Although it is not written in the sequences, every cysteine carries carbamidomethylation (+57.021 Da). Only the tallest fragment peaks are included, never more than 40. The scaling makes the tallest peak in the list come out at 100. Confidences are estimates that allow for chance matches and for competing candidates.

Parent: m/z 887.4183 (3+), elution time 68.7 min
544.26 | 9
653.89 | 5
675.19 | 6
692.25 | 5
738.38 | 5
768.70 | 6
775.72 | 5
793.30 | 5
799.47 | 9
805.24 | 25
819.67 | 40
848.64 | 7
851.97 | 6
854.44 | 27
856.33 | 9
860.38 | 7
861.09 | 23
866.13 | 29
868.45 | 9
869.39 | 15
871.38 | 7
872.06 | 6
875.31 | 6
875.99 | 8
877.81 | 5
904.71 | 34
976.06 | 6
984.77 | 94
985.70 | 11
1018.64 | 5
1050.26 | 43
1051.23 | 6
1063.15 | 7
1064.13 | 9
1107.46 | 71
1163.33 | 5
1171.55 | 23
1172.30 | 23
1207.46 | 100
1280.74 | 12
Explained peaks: -
ID: no confident match
Measured neutral mass: 2659.233 Da

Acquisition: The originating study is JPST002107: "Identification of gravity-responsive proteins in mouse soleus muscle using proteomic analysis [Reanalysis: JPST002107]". The origin of the sample is Mus musculus. Digestion enzyme: trypsin. Spectra were recorded on LTQ Orbitrap Elite using CID fragmentation. Fragment tolerance: 0.5 m/z.